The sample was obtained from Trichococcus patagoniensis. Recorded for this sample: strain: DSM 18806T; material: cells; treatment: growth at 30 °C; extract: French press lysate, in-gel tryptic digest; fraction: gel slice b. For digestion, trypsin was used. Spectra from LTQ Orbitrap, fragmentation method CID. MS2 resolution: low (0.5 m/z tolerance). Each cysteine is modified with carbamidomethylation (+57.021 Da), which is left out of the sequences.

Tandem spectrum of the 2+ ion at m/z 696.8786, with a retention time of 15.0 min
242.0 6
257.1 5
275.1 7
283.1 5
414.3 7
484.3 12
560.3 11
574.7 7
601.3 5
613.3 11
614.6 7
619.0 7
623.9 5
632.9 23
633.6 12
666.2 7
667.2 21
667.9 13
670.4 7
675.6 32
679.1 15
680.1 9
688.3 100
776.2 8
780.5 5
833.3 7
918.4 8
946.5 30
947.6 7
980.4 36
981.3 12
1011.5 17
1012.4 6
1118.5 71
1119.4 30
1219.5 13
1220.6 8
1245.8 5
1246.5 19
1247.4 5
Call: LVRDEYGIGDKK (99%)
Formula: C61H101N17O20
Precursor error: +1.3 ppm
Explained intensity: 37%
Cleavages seen: 6 of 11
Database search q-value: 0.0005
From protein: Protein RecA (recA, A0A2T5ILH1)
Order not fixed by the main ion series: L1-D4, Y6-G7, G9-D10
Peak labels: 257.1 (y2-H2O), 275.1 (y2), 484.3 (b4), 560.3 (y5), 613.3 (b5), 623.9 (b11++), 780.5 (y7), 833.3 (b7), 918.4 (a8), 946.5 (b8), 947.6 (b8 M+1), 1118.5 (b10), 1119.4 (b10 M+1), 1246.5 (b11), 1247.4 (b11 M+1)